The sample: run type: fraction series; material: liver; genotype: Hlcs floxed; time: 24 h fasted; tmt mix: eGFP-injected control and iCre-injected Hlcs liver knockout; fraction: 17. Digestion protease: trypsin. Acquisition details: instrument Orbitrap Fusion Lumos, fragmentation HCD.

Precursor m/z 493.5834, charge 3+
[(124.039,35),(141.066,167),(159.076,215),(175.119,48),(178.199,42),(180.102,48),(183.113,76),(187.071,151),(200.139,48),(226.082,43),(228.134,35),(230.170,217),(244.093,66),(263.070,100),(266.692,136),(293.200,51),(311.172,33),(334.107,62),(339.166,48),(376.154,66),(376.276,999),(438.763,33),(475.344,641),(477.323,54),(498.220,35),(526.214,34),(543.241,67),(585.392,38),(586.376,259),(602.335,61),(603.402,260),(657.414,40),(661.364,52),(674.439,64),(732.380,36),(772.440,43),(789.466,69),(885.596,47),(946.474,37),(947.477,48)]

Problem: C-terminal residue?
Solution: Lysine, written K.

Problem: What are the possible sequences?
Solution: GEENLM(ox)DAQVK(tmt)
Confidence: 0.99
Close rivals: none in contention

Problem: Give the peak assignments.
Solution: 376.276 (y1); 475.344 (y2); 603.402 (y3); 674.439 (y4); 789.466 (y5); 187.071 (b2); 543.241 (b5); 585.392 (y3-H2O); 586.376 (y3-NH3); 657.414 (y4-NH3); 772.440 (y5-NH3); 526.214 (b5-NH3); 159.076 (a2); 200.139 (int. NL-CO); 226.082 (int. EN-H2O); 228.134 (int. NL); 244.093 (int. EN); 263.070 (int. M(ox)D); 334.107 (int. M(ox)DA); 376.154 (int. LM(ox)D); 230.170 (intact tag)

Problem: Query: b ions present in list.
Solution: b2 and b5.